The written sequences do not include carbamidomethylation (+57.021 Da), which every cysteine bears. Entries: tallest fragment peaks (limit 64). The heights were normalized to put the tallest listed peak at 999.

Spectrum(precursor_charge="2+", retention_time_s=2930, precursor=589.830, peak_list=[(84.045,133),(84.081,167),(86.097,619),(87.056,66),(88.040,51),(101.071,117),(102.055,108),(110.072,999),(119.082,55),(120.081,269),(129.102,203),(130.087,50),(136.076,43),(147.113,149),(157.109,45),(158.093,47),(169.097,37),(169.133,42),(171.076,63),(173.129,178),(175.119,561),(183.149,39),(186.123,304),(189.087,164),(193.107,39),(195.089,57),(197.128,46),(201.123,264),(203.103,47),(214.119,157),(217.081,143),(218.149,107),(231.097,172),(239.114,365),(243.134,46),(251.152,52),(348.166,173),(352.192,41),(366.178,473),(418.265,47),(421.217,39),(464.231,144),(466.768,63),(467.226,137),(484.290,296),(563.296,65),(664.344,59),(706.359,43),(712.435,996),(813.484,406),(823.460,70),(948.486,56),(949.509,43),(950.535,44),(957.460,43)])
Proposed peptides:
1. DIHTPVLLDR [0.90]
Formula: C52H87N15O16
Calculated monoisotopic mass: 1177.6455 Da
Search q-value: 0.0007
Neutral mass: 1177.645 Da
Residues whose order the peaks leave open: D1-I2, P5-D9
Peak assignments: 175.119: y1, 712.435: y6, 813.484: y7, 950.535: y8, 366.178: b3, 467.226: b4, 157.109: y1-H2O, 158.093: y1-NH3, 466.768: y8-H2O^2+, 348.166: b3-H2O, 88.040: a1, 201.123: a2, 169.133: int PV-CO, 197.128: int PV, 239.114: int HT, 251.152: int IH, 86.097: immonium L/I, 110.072: immonium H

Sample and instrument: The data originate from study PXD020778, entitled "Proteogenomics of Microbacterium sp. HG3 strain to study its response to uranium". Sample species: Microbacterium sp. The sample: strain: HG3. The digesting enzyme was trypsin. The spectra were recorded on Q Exactive HF.